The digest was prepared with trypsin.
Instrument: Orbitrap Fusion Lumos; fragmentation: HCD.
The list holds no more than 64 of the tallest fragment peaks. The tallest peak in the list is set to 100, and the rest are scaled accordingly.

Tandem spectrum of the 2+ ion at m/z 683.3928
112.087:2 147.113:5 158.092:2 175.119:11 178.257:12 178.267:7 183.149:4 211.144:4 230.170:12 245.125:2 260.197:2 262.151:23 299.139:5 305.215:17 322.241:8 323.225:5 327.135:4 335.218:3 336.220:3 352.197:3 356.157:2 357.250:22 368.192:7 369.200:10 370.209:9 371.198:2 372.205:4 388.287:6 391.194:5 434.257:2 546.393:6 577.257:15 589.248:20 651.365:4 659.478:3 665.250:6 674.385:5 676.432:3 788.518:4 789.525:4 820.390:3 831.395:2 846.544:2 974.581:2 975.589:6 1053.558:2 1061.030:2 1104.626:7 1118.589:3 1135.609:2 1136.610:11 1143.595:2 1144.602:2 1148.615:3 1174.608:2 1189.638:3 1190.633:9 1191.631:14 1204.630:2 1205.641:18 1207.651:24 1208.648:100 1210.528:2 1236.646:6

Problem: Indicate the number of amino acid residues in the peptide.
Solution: Number of residues: 9.

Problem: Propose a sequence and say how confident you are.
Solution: SLRK(tmtpro)DAESR
Confidence: fairly high, 95%

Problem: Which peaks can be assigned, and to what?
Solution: 112.087 [imm. R-NH3], 158.092 [y1-NH3], 175.119 [y1], 245.125 [y2-NH3], 262.151 [y2], 305.215 [cleaved tag], 391.194 [y3], 577.257 [y5], 674.385 [p-H2O++], 789.525 [b4], 975.589 [b6], 1104.626 [b7]

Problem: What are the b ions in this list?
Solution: b4, b6 and b7.

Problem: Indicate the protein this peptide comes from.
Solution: Serine/threonine-protein kinase ATR (Atr, Q9JKK8), residues 2339 to 2347.

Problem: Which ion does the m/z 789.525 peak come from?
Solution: Peak at m/z 789.525, assigned b4: the first 4 residues (SLRK), charge 1+.

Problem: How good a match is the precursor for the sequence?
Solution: That is an error of +1.0 ppm, since the calculated m/z is 683.3921.